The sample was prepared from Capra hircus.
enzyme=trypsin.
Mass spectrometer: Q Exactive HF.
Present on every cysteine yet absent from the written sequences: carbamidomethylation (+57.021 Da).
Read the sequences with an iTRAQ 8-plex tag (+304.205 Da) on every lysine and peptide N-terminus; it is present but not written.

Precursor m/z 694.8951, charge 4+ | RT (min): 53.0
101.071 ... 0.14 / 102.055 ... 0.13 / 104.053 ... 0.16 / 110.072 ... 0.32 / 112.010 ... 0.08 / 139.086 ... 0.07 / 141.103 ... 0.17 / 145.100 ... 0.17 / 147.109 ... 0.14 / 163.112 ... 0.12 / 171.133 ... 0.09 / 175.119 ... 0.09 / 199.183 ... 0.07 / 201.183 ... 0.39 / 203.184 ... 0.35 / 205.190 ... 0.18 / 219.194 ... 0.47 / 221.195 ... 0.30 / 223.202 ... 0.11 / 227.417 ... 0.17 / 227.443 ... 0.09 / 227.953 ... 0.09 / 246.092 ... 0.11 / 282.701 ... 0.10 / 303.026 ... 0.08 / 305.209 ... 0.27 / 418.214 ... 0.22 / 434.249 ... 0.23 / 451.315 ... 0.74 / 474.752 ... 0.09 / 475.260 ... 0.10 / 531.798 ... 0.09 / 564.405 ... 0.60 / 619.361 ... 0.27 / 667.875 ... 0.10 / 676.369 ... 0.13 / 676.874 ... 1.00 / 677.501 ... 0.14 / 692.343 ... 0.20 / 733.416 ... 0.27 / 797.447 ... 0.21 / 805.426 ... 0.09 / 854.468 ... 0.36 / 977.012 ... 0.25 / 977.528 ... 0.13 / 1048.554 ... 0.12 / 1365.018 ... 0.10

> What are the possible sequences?
1. EEELKDIQNMNFLLK (near certain)

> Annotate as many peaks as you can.
y1	451.315
y2	564.405
y2^2	282.701
b1	434.249
b3	692.343
b4	805.426
b5^2	619.361
b6^2	676.874
b7^2	733.416
b8^2	797.447
b9^2	854.468
b11^2	977.012
b6-H2O^2	667.875
int NM	246.092
Q immonium	101.071
E immonium	102.055
M immonium	104.053
cleaved tag	305.209

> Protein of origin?
Kinectin 1 (KTN1, A0A452G2D4), residues 629 to 643.